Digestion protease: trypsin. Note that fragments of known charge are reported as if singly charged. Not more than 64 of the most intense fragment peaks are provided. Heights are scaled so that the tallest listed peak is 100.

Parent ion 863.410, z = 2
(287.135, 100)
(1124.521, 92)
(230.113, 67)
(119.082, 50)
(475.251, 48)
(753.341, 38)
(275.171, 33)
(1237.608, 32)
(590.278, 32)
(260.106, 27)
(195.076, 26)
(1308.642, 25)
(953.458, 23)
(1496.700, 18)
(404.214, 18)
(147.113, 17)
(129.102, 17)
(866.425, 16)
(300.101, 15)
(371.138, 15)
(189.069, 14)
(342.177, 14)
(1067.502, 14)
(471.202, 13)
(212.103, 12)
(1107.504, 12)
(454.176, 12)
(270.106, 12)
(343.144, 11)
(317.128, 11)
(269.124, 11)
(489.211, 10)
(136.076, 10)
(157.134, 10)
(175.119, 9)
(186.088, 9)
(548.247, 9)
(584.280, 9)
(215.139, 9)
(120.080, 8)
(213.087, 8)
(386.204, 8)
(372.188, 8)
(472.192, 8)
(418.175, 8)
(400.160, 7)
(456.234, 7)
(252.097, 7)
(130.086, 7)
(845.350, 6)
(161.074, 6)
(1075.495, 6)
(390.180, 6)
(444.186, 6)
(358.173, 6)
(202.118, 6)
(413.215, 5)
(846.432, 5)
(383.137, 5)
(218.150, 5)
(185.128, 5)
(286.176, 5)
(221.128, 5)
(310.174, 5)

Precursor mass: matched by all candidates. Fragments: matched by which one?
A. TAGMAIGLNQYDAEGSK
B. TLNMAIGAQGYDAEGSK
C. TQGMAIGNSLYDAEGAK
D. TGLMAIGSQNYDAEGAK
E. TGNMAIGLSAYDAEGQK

Select C (TQGMAIGNSLYDAEGAK). Matched fragment ions of the b and y series: 4 for A, 2 for B, 18 for C, 7 for D and 2 for E.

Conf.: 99%
Peak labels: y1-H2O = 129.102 | y1-NH3 = 130.086 | imm. Y = 136.076 | y1 = 147.113 | internal-AI-CO = 157.134 | internal-GM-CO = 161.074 | internal-AI = 185.128 | internal-QG = 186.088 | internal-GM = 189.069 | a2 = 202.118 | b2-H2O = 212.103 | b2-NH3 = 213.087 | y2 = 218.150 | b2 = 230.113 | internal-GMA = 260.106 | b3-H2O = 269.124 | b3-NH3 = 270.106 | y3 = 275.171 | b3 = 287.135 | internal-QGM = 317.128 | internal-IGNS = 372.188 | y4-H2O = 386.204 | a4 = 390.180 | y4 = 404.214 | b4 = 418.175 | b5-H2O = 471.202 | y5 = 475.251 | b5 = 489.211 | b6-H2O = 584.280 | y6 = 590.278 | y7 = 753.341 | y8 = 866.425 | y9 = 953.458 | y10 = 1067.502 | y11-NH3 = 1107.504 | y11 = 1124.521 | y12 = 1237.608 | y13 = 1308.642 | y15 = 1496.700